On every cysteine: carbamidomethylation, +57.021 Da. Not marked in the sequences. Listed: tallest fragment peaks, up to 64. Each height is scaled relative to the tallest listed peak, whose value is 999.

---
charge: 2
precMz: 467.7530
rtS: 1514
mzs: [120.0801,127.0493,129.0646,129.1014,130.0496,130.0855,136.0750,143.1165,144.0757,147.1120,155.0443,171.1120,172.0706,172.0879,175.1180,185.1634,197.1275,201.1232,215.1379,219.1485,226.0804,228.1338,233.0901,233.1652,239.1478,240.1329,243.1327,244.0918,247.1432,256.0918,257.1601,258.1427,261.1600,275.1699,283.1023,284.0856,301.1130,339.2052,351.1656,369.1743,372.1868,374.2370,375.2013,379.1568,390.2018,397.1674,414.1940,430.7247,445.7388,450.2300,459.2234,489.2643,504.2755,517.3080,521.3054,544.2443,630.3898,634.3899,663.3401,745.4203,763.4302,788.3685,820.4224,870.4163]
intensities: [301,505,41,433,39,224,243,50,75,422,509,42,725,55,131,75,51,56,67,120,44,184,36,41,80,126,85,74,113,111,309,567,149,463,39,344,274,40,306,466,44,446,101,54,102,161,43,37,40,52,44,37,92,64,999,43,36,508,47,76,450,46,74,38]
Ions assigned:
147.1120	y1
275.1699	y2
374.2370	y3
521.3054	y4
634.3899	y5
763.4302	y6
172.0706	b2
301.1130	b3
414.1940	b4
129.1014	y1-18
130.0855	y1-17
257.1601	y2-18
258.1427	y2-17
504.2755	y4-17
745.4203	y6-18
430.7247	y7-17^2
155.0443	b2-17
283.1023	b3-18
284.0856	b3-17
397.1674	b4-17
144.0757	a2
215.1379	internal EL-28
219.1485	internal FV-28
226.0804	internal NE-18
228.1338	internal VQ
233.1652	internal LF-28
243.1327	internal EL
244.0918	internal NE
247.1432	internal FV
261.1600	internal LF
372.1868	internal ELF-18
375.2013	internal FVQ
390.2018	internal ELF
489.2643	internal ELFV
120.0801	imm(F)
Suggested sequence: GNELFVQK - very high, 99%
Mods: none; Calculated mass: 933.4920 Da; Precursor mass error: -0.6 ppm; Matched intensity: 74%; Cleavages seen: 6 of 7; Species: Caenorhabditis elegans; Observed mass: 933.491 Da

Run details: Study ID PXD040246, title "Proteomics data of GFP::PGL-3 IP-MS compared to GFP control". This sample is of Caenorhabditis elegans origin. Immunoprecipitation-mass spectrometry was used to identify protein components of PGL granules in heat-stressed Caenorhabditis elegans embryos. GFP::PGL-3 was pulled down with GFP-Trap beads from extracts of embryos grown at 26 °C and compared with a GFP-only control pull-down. Digestion: trypsin. Instrument = Orbitrap Exploris 480; fragmentation = HCD.